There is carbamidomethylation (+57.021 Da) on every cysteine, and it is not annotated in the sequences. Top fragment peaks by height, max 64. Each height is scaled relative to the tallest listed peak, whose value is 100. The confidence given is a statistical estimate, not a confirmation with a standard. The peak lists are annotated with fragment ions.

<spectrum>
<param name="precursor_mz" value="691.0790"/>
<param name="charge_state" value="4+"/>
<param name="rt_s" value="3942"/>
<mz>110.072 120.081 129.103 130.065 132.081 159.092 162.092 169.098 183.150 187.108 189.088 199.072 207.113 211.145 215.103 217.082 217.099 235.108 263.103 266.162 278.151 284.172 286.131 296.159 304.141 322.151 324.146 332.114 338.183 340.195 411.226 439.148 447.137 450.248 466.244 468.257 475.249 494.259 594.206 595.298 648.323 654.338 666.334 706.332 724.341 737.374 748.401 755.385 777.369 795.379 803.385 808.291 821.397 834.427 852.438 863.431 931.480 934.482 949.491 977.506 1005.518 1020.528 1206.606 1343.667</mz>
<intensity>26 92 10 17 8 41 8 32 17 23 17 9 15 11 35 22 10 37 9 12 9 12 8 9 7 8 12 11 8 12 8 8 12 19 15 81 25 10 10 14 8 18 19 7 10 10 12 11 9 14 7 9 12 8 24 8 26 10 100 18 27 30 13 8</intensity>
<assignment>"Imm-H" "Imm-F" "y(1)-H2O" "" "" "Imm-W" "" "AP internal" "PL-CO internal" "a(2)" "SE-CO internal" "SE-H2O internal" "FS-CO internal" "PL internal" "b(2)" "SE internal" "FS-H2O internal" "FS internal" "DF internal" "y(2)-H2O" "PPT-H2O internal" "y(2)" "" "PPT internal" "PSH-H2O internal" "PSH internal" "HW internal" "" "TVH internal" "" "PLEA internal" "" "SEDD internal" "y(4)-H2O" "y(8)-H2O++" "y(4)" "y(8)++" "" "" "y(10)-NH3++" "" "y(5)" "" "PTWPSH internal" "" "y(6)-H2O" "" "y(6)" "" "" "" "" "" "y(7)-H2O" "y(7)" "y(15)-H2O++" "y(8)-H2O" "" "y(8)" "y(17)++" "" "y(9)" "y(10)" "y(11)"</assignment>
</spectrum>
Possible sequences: {"VDFSEDDPLEATVHWAPPTWPSHK": 0.90}
Elemental formula: C127H177N31O39 | Calculated mass: 2760.2820 Da | Precursor mass error: +1.8 ppm | Bonds covered: 11 of 23 | Order not shown by the fragments: V1-D2, F3-D7, P8-V13, P21-S22, H23-K24

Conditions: The origin of the sample is Homo sapiens. These are HCD spectra.